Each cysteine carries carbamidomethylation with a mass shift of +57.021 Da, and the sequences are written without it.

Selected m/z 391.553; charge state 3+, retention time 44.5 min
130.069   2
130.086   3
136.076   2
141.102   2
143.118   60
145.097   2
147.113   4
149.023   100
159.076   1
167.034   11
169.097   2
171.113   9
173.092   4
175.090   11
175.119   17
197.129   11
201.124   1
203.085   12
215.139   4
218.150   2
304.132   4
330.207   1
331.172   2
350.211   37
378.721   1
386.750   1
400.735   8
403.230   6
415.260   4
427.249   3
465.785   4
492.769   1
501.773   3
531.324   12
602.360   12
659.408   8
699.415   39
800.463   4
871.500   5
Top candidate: GLMATPAKLN[+0.9840]R (confidence 98%)
Calculated monoisotopic mass: 1171.6383 Da
Share of listed intensity explained: 61%
Bonds covered: 8 of 10
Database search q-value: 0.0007
Order not shown by the fragments: G1-L2, L9-N10
Peak assignments: y1 (175.119); y3 (403.230); y4 (531.324); y5 (602.360); y6 (699.415); y6(2+) (350.211); y7 (800.463); y7(2+) (400.735); y8 (871.500); y9(2+) (501.773); b2 (171.113); y8-H2O(2+) (427.249); y9-H2O(2+) (492.769); a2 (143.118); PA-CO internal (141.102); AT-CO internal (145.097); PA internal (169.097); AT internal (173.092); MA-CO internal (175.090); MA internal (203.085); MAT internal (304.132)

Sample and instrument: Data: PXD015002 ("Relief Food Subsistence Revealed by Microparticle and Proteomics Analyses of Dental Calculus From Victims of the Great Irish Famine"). Sample source (organism): Homo sapiens. Proteomic and microparticle analysis of archaeological dental calculus from famine victims buried at a nineteenth-century workhouse, aimed at reconstructing diet variability. Dietary proteins (e.g. milk, egg) were identified in calculus from individual skeletons, with extraction and injection blanks run to monitor contamination. Experimental condition: material: dental calculus (archaeological). The enzyme used for digestion was trypsin. Spectrometer: Q Exactive.